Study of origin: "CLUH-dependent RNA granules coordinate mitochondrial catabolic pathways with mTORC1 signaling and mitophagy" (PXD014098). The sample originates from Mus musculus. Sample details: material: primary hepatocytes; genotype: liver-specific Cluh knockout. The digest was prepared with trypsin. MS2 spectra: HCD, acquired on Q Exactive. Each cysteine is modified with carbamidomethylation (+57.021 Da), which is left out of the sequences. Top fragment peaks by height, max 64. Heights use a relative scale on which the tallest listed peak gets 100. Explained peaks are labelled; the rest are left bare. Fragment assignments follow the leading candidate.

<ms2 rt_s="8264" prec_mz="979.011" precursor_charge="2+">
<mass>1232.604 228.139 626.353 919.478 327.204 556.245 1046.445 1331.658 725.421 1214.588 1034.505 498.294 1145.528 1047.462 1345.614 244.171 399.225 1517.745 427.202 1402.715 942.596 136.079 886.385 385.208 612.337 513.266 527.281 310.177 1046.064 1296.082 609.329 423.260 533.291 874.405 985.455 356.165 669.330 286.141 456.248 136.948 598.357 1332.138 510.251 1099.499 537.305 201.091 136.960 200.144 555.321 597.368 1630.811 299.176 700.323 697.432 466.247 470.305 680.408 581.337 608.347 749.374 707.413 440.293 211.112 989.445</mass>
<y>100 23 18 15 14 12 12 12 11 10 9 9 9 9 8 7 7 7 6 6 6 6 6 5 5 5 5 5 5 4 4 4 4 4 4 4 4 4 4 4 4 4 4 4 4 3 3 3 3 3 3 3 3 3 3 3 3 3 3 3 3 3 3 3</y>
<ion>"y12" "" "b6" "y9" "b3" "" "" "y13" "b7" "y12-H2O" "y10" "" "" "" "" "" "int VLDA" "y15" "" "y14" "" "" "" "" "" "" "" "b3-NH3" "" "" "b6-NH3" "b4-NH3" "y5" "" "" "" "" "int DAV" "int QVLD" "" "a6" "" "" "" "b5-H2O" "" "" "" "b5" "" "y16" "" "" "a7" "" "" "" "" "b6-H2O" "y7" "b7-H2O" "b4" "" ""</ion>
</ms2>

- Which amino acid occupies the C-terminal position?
  It is lysine (K).

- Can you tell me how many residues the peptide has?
  19 residues long.

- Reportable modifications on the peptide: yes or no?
  Affirmative: deamidation on N10.

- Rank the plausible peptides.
  1. VQVLDAVPTN(deam)GLTDADVTK (99%)

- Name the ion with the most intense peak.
  The ion y12 accounts for m/z 1232.604: the last 12 residues (PTNGLTDADVTK), charge 1+.

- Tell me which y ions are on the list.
  y5, y7, y9, y10, y12, y13, y14, y15 and y16.